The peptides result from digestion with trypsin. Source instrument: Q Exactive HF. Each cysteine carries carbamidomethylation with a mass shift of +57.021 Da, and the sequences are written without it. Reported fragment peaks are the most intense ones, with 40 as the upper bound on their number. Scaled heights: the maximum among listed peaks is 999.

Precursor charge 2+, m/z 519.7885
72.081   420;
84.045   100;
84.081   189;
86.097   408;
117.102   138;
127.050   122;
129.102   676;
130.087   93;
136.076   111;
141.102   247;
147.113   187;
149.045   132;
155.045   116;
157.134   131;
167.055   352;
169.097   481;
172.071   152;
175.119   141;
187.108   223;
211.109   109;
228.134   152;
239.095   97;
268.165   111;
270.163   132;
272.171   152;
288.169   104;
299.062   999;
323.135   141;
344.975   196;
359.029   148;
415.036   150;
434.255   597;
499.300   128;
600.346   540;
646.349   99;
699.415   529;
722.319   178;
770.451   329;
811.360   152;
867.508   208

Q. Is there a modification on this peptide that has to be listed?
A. No modification to report.

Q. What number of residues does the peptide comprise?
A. Length: 10 residues.

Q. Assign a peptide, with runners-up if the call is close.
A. GNPAVTNLPR
Confidence: high
Lower-ranked matches: none

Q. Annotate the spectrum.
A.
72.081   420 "immonium V";
84.045   100 "unknown";
84.081   189 "unknown";
86.097   408 "immonium L/I";
117.102   138 "unknown";
127.050   122 "unknown";
129.102   676 "unknown";
130.087   93 "unknown";
136.076   111 "unknown";
141.102   247 "unknown";
147.113   187 "unknown";
149.045   132 "unknown";
155.045   116 "b2-NH3";
157.134   131 "unknown";
167.055   352 "unknown";
169.097   481 "unknown";
172.071   152 "b2";
175.119   141 "y1";
187.108   223 "unknown";
211.109   109 "unknown";
228.134   152 "unknown";
239.095   97 "unknown";
268.165   111 "int. PAV";
270.163   132 "unknown";
272.171   152 "y2";
288.169   104 "unknown";
299.062   999 "unknown";
323.135   141 "b4-NH3";
344.975   196 "unknown";
359.029   148 "unknown";
415.036   150 "unknown";
434.255   597 "y8++";
499.300   128 "y4";
600.346   540 "y5";
646.349   99 "unknown";
699.415   529 "y6";
722.319   178 "unknown";
770.451   329 "y7";
811.360   152 "unknown";
867.508   208 "y8"

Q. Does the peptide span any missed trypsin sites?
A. Missed cleavages: none.

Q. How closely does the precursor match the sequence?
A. Compared with the calculated m/z (519.7882), the error amounts to +0.6 ppm.

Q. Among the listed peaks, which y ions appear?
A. y1, y2, y4, y5, y6, y7 and y8.

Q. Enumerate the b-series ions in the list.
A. b2.